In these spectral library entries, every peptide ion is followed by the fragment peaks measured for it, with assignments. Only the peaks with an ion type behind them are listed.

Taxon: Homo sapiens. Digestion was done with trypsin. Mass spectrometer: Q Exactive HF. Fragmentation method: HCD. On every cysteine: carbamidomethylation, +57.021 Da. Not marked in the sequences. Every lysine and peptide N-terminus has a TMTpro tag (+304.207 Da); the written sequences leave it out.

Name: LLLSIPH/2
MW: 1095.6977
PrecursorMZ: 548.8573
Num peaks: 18
110.07 291 imm(H)
138.07 35 y1-H2O
156.08 886 y1
235.12 999 y2-H2O
253.13 975 y2
305.21 56 whole tag
390.30 89 a1
418.30 459 b1
503.39 26 a2
531.38 426 b2
616.47 22 a3
644.47 398 b3
703.50 51 a4
713.49 530 b4-H2O
731.50 632 b4
816.59 51 a5
826.57 140 b5-H2O
844.58 51 b5
Estimated confidence: fairly confident, 95%

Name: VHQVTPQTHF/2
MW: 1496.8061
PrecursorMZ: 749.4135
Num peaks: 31
101.07 64 imm(Q)
110.07 999 imm(H)
211.12 105 TH-CO internal
226.12 201 PQ internal
239.11 338 TH internal
266.12 101 HQ internal
285.13 183 y2-H2O
303.15 815 y2
305.21 126 whole tag
309.16 214 TPQ-H2O internal
327.17 210 TPQ internal
376.29 209 a1
404.19 286 y3
404.28 583 b1
426.26 162 b5-H2O 2+
435.26 177 b5 2+
464.23 109 PQTH internal
513.35 87 a2
541.34 441 b2
547.82 73 b7 2+
589.34 92 b8-H2O 2+
611.29 71 y5-H2O
629.30 501 y5
641.41 98 a3
669.40 575 b3
730.35 124 y6
740.48 106 a4
768.47 562 b4
851.51 302 b5-H2O
869.52 600 b5
1177.67 109 b8-H2O
Estimated confidence: confident, 99%

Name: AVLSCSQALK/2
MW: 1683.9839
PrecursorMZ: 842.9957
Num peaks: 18
305.21 471 whole tag
348.26 151 a1
376.25 662 b1
451.32 999 y1
475.32 575 b2
564.40 334 y2
588.40 423 b3
635.44 251 y3
675.44 158 b4
835.47 120 b5
850.53 186 y5
1010.56 131 y6
1050.56 275 b7
1097.59 283 y7
1121.59 331 b8
1210.68 117 y8
1234.67 211 b9
1309.75 86 y9
Estimated confidence: confident, 99%

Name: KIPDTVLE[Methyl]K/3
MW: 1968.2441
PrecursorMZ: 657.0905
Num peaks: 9
305.22 629 whole tag
369.26 554 b1 2+
425.80 436 b2 2+
451.32 642 y1
531.84 672 b4 2+
594.38 602 y2
707.46 754 y3
907.58 999 y5
1119.66 924 y7
Estimated confidence: fairly confident, 90%

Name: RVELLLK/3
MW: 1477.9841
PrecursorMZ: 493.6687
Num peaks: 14
305.21 253 whole tag
345.22 283 b3 2+
451.32 999 y1
458.30 175 b5 2+
514.84 141 b6 2+
543.36 169 b2-NH3
564.40 513 y2
672.40 446 b3-NH3
677.49 162 y3
785.49 326 b4-NH3
887.60 156 a5
915.60 217 b5
1000.69 177 a6
1028.68 179 b6
Estimated confidence: fairly confident, 95%